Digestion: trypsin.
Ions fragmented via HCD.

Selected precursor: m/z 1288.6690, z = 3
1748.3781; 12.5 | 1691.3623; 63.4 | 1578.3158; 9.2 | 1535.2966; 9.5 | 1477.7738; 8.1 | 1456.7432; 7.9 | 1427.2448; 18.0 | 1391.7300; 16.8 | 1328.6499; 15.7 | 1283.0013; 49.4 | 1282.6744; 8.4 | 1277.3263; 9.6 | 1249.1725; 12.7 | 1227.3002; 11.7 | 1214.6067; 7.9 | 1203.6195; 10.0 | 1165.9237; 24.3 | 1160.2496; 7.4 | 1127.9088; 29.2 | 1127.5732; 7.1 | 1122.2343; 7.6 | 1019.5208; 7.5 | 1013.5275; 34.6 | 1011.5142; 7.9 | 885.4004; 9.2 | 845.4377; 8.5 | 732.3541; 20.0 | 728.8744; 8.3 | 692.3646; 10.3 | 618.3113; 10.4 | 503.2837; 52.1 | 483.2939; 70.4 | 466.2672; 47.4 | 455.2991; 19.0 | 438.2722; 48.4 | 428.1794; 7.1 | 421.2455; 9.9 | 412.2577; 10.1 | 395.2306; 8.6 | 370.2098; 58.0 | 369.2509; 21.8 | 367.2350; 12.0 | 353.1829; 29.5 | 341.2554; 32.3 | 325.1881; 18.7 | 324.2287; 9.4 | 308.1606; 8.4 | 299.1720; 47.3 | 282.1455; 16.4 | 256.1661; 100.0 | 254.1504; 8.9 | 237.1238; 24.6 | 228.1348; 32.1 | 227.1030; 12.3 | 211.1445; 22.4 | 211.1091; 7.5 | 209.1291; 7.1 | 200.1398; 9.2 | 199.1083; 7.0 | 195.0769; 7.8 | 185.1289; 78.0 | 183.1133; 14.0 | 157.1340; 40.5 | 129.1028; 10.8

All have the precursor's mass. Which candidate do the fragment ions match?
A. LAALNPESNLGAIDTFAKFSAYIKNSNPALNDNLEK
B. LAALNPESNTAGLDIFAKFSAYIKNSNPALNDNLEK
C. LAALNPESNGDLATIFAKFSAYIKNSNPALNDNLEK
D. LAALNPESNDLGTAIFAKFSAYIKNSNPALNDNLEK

Pick B, LAALNPESNTAGLDIFAKFSAYIKNSNPALNDNLEK.

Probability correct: 0.99
Ion assignments: b3 (256.1661), b2 (185.1289), b5 (483.2939), y31²⁺ (1691.3623), internal-AALN (370.2098), y4 (503.2837), p-NH3³⁺ (1283.0013), b5-NH3 (466.2672), internal-ALN (299.1720), a2 (157.1340), y9 (1013.5275), a4 (341.2554), internal-LN (228.1348), b4 (369.2509), y6 (732.3541), a5 (455.2991), internal-LNP (325.1881), y26²⁺ (1427.2448), y25²⁺ (1391.7300), y12 (1328.6499), y22²⁺ (1249.1725), y32²⁺ (1748.3781), internal-PE (227.1030), y34³⁺ (1227.3002), y1-H2O (129.1028), y5 (618.3113), b7-NH3 (692.3646), y33³⁺ (1203.6195), internal-AK (200.1398), y29²⁺ (1578.3158), y7 (845.4377), p-H2O³⁺ (1282.6744), y13²⁺ (728.8744), y27²⁺ (1477.7738), b10 (1011.5142), y11 (1214.6067), y13 (1456.7432), y18²⁺ (1019.5208), internal-NPES (428.1794), y10 (1127.5732), internal-PE-CO (199.1083)